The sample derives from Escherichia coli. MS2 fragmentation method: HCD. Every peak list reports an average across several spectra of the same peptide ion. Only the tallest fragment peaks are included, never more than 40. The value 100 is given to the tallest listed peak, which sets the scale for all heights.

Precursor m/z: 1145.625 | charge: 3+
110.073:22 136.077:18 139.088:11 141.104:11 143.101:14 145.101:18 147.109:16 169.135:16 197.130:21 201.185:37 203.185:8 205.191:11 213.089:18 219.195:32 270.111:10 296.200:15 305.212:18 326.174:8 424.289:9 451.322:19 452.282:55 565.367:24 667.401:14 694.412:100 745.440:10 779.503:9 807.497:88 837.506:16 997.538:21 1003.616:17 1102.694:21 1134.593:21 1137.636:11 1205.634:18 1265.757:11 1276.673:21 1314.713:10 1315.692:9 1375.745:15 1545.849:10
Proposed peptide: [iTRAQ8plex]-FIEIPVVYGGAGGPDLAVVAAHC[Carbamidomethyl]GLSEK[iTRAQ8plex] (99%)
Mods: an iTRAQ 8-plex tag on the N-terminus, carbamidomethylation on C23 and an iTRAQ 8-plex tag on K28
Chemical formula: C142[13C]14H248N38[15N]2O44S
Cleavages seen: 16 of 27
Species: Escherichia coli
Order taken from the database: P5-V6, G9-L16, A17-V18, G24-L25, S26-E27
Annotated peaks: b3 at 694.412; b4 at 807.497; b1 at 452.282; b2 at 565.367; imm(H) at 110.073; y7 at 1134.593; y9 at 1276.673; int. PV at 197.130; y6 at 997.538; b7 at 1102.694; y1 at 451.322; int. PD at 213.089; tag ion at 305.212; imm(Y) at 136.077; y8 at 1205.634; b6 at 1003.616; y5 at 837.506; int. PV-CO at 169.135; int. PVV at 296.200; y10 at 1375.745; y3 at 667.401; b8 at 1265.757; y12 at 1545.849; int. GPD at 270.111; y24^2+ at 1314.713; a4 at 779.503; a1 at 424.289; int. PDL at 326.174